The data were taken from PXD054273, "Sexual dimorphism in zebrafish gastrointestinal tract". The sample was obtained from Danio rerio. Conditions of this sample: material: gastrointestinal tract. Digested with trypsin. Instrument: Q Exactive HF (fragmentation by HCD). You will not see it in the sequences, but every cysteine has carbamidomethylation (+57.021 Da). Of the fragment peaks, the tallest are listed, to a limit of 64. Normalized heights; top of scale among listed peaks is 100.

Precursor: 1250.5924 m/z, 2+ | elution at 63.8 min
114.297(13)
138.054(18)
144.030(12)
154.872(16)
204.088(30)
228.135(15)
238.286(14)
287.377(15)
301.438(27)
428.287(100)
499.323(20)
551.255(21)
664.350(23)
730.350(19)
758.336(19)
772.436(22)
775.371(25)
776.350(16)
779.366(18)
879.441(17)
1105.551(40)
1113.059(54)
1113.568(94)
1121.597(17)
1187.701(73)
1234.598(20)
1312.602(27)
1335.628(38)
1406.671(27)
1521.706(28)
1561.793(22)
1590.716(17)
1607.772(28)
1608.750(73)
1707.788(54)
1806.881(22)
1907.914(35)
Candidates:
1. YDNSLTVVSN[Deamidated]ASCTTNCLAPLAK (confidence 90%)
PTMs: deamidation on N10; Calculated mass: 2499.1621 Da; Bond coverage: 10 of 22; Species: Danio rerio; Precursor neutral mass: 2499.170 Da
Marked peaks:
* 428.29 = y4
* 499.32 = y5
* 772.44 = y7
* 775.37 = b7-H2O
* 776.35 = b7-NH3
* 1335.63 = y12
* 1406.67 = y13
* 1521.71 = y14
* 1590.72 = y15-H2O
* 1608.75 = y15
* 1707.79 = y16
* 1806.88 = y17
* 1907.91 = y18